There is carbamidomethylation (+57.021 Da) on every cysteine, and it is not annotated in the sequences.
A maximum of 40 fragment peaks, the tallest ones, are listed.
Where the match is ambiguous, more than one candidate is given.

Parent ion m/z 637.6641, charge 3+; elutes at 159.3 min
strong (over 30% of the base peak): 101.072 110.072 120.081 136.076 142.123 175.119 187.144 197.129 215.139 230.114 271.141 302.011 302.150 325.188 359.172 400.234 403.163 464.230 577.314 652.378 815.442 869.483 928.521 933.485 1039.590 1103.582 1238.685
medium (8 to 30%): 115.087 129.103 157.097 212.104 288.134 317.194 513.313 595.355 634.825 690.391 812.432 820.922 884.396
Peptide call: VGNPW[+3.9949]DPNVLYGPLHTK (confidence 0.85)
Molecular formula: C88H131N23O25
Mass error: +1.0 ppm
Cleavages seen: 8 of 16
Protein: Alpha-aminoadipic semialdehyde dehydrogenase (ALDH7A1, P49419)
Precursor neutral mass: 1909.970 Da
Order taken from the database: V1-G2, P4-D6, P7-N8, P13-K17
Annotation:
immonium H	110.072
a2	129.103
immonium Y	136.076
b2	157.097
b3	271.141
PW[+3.9949]D internal	403.163
y5	595.355
y6	652.378
y7	815.442
y14++	820.922
b8	884.396
y8	928.521
y11	1238.685

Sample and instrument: The sample was prepared from Homo sapiens. The sample: run type: pooled QC; method: Q Exactive HF-X, label-free data-dependent acquisition, unfractionated. enzyme=trypsin. Fragmentation: HCD.